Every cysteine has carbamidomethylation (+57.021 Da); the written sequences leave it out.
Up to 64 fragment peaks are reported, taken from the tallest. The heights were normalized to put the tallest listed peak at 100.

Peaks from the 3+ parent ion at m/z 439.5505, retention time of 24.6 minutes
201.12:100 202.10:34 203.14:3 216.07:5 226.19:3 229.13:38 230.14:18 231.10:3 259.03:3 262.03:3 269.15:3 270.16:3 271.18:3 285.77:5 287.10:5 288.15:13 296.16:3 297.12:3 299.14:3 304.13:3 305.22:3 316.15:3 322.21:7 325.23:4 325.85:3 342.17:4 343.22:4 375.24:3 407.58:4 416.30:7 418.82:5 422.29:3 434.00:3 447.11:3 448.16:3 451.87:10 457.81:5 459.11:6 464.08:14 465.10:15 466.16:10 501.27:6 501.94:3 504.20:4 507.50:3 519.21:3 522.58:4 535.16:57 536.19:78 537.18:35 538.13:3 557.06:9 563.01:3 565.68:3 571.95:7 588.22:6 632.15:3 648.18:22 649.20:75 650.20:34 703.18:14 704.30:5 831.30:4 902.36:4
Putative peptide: WEVAKDEHFR (strong, 90%)
PTMs: none
Error: -1.0 ppm
Protein match: Alkaline phosphatase D (phoD, P42251)
Location: 104-113
Species: Bacillus subtilis
Order not fixed by the main ion series: F9-R10
What each peak is: 288.15 a2, 316.15 b2, 322.21 y2, 416.30 y6^2, 451.87 y7^2, 459.11 y3, 501.27 y8^2, 557.06 y9-H2O^2 or y9-NH3^2, 565.68 y9^2, 588.22 y4, 703.18 y5, 704.30 y5 M+1, 831.30 y6, 902.36 y7

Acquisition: Origin (species): Bacillus subtilis subsp. subtilis NCIB 3610 = ATCC 6051 = DSM 10. Sample conditions: strain: NCIB 3610; material: pellicle biofilm cells; time: 28 h. Proteins were proteolysed with trypsin. Precursors were fragmented using HCD. Fragment masses are of low resolution, good to about 0.5 m/z.